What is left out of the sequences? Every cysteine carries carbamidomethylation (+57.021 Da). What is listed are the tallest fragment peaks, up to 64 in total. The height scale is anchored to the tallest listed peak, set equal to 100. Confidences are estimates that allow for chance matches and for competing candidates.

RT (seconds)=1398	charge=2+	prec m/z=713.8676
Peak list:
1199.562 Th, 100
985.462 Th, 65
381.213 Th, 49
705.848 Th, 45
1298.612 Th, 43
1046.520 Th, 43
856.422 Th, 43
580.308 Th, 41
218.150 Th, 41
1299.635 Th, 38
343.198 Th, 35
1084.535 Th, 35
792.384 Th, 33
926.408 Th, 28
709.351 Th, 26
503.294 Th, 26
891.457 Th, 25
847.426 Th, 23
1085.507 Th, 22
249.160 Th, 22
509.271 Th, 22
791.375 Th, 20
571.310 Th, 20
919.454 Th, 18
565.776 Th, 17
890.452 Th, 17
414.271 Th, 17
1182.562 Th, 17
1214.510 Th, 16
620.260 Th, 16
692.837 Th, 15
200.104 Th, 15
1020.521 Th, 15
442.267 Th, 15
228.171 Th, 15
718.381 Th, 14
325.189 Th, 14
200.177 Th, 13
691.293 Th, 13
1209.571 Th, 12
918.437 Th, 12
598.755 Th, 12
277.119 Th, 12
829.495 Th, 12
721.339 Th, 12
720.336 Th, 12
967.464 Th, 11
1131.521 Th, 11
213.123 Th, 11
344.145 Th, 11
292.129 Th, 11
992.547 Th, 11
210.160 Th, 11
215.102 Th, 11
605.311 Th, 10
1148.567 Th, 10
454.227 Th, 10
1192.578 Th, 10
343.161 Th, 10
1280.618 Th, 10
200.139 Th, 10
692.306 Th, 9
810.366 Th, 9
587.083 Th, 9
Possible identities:
* KVDVEFEAQYAK, 99%
Modifications: none | Molecular formula: C65H99N15O21 | Precursor mass error: +4.7 ppm | From protein: Apolipophorin isoform X1 (LOC113521068, A0A6J1X726) | Neutral mass: 1425.721 Da | Order taken from the database: none
Annotated peaks: 218.150 = y2 +AK, 381.213 = y3 +Y, 509.271 = y4 +Q, 580.308 = y5 +A, 709.351 = y6 +E, 856.422 = y7 +F, 985.462 = y8 +E, 1084.535 = y9 +V, 1199.562 = y10 +D, 1298.612 = y11 +V, 228.171 = b2 +KV, 343.198 = b3 +D, 442.267 = b4 +V, 571.310 = b5 +E, 718.381 = b6 +F, 847.426 = b7 +E, 1046.520 = b9 +AQ, 1209.571 = b10 +Y, 1280.618 = b11 +A, 200.139 = y2-H2O, 967.464 = y8-H2O, 210.160 = b2-H2O, 325.189 = b3-H2O, 200.177 = a2, 414.271 = a4, 200.104 = internal AQ, 215.102 = internal VD, 277.119 = internal EF, 292.129 = internal QY, 344.145 = internal DVE

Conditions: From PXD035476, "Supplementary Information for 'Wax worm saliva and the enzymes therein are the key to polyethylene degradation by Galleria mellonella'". This sample is of Galleria mellonella origin. Sample conditions: material: saliva; time: larva; medium: beeswax. Protein digestion was performed with trypsin. MS instrument: Q Exactive HF.